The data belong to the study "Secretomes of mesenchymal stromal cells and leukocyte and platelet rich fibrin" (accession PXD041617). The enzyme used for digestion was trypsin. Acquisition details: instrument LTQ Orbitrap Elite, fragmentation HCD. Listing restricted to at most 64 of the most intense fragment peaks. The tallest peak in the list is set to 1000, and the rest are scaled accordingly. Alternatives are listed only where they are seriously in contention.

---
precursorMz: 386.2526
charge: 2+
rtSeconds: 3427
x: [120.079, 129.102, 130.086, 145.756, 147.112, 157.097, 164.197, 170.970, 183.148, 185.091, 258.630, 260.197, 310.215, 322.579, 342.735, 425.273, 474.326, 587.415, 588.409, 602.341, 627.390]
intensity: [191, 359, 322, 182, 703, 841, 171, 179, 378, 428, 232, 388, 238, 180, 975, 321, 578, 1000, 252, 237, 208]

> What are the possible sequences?
SPLTLLK
Estimated probability: 99%

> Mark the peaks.
y1-H2O (129.102); y1-NH3 (130.086); y1 (147.112); a2 (157.097); b2 (185.091); y2 (260.197); y6^2 (342.735); int(PLTL) (425.273); y4 (474.326); y5 (587.415)

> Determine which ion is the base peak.
m/z 587.415 is y5: the last 5 residues (LTLLK), charge 1+.

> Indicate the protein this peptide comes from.
Alpha-2-antiplasmin (SERPINF2, P08697), residues 45 to 51.

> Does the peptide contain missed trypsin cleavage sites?
No, none.